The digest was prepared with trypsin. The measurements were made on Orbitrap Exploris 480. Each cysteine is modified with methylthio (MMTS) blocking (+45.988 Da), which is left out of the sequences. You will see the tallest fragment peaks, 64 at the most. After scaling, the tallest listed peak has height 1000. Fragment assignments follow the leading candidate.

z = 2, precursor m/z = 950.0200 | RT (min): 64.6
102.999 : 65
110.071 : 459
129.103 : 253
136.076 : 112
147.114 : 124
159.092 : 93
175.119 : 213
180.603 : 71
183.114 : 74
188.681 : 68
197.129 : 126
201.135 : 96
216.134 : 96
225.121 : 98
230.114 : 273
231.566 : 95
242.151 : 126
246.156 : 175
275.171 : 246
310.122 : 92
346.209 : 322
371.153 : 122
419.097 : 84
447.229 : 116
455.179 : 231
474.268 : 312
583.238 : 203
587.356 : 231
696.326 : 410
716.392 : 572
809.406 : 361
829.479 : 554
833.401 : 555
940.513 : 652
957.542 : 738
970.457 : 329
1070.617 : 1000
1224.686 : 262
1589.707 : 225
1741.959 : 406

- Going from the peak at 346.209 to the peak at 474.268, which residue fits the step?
  For a gap of 128.059, the match is glutamine (Q), with residue mass 128.059.

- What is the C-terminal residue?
  Residue: lysine (K).

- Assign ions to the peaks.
  - y1 +K, 147.114
- y3 +GA, 275.171
- y4 +A, 346.209
- y5 +Q, 474.268
- y6 +I, 587.356
- y7 +E, 716.392
- y8 +I, 829.479
- y9 +Q, 957.542
- y10 +L, 1070.617
- y1-H2O, 129.103
- y9-NH3, 940.513
- b2-H2O, 225.121
- internal LQ, 242.151

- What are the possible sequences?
  IEESLEKLQIEIQAGAK [confident]

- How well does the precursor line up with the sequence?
  Expected m/z 950.0253; deviation -5.6 ppm.

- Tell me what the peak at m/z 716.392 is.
  That's y7 at m/z 716.392, in other words the last 7 residues (EIQAGAK), charge 1+.

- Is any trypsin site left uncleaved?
  The peptide has 1, after K7.

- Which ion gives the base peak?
  m/z 1070.617 is assigned as y10, that is, the last 10 residues (LQIEIQAGAK), charge 1+.